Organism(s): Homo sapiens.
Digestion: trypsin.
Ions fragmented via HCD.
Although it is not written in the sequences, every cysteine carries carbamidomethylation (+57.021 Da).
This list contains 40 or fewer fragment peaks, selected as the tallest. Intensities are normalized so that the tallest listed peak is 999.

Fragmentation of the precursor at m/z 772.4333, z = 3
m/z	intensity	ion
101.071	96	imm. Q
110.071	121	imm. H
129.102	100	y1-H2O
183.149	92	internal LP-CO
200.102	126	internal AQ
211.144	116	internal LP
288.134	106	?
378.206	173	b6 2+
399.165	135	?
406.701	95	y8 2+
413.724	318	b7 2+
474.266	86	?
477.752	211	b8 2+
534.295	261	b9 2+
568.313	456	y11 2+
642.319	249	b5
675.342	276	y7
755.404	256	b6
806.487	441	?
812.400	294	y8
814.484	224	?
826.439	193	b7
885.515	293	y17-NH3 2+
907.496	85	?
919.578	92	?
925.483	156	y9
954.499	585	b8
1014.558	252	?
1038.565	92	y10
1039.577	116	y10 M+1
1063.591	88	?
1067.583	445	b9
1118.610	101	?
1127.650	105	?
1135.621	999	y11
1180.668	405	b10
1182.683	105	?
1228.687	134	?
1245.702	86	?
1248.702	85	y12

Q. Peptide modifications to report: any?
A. No reportable modification.

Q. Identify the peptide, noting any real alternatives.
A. RDEQILAQLLPLLHGNVNGSK [99%]

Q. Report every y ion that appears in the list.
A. y7, y8, y9, y10, y11 and y12.